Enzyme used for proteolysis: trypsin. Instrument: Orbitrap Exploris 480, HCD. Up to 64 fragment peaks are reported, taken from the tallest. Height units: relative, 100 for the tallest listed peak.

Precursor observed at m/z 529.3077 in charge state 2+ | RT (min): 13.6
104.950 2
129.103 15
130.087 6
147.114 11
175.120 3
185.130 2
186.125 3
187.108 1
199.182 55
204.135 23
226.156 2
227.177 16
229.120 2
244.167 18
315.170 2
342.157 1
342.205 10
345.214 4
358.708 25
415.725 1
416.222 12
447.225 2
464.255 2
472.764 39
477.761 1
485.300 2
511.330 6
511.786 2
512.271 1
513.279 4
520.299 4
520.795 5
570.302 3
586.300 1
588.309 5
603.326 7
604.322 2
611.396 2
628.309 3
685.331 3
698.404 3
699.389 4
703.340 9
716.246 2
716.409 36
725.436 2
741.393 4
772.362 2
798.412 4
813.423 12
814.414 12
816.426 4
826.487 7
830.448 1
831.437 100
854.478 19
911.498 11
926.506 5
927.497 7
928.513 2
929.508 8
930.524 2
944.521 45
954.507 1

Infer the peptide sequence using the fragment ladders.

The precursor appears at m/z 529.3077 with charge 2+; its neutral mass is 1056.601 Da.

y series, reading in from the C-terminus, initial value water plus a proton (19.018):
y1 147.114: +128.096 = K
y2 204.135: +57.021 = G
y4 447.225: +243.090 = a mass that would fit D + Q, or E + N, or G + W
y5 603.326: +156.101 = R
y6 716.409: +113.083 = L/I
y7 831.437: +115.028 = D
y8 944.521: +113.084 = L/I
The whole peptide (MH+) lies 113.09 above the last y ion, matching L/I

b-ion series, N-terminus onward, starting at 1.007 (a proton):
b2 227.177: +226.170 = possibly L/I + L/I
b3 342.205: +115.028 = D
b5 611.396: +269.191 = a mass that would fit L/I + R
b6 725.436: +114.040 = N
b7 854.478: +129.042 = E
b8 911.498: +57.020 = G
What remains between the final b ion and the whole peptide (MH+, less water)? 128.10 = K

Peptide: ILDLRNEGK | calculated mass: 1056.593 Da. Telling L from I takes more than these masses.

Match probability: 0.99
Ion assignments: {"y7": 831.44, "a2": 199.18, "y8": 944.52, "y8 2+": 472.76, "y6": 716.41, "y6 2+": 358.71, "y2": 204.14, "b7": 854.48, "b2": 227.18, "y1-H2O": 129.10, "y7-NH3": 814.41, "y7 2+": 416.22, "y7-H2O": 813.42, "y1": 147.11, "b8": 911.50, "b3": 342.21, "y8-NH3": 927.50, "a7": 826.49, "y5": 603.33, "y1-NH3": 130.09, "y8-H2O": 926.51, "p-NH3 2+": 520.80, "p-H2O 2+": 520.30, "int. LRNE": 513.28, "y6-NH3": 699.39, "y2-H2O": 186.13, "y6-H2O": 698.40, "b6": 725.44, "y8-NH3 2+": 464.26, "y4": 447.23, "y3-H2O": 315.17, "b5": 611.40, "int. LD": 229.12, "y2-NH3": 187.11, "y5-NH3": 586.30}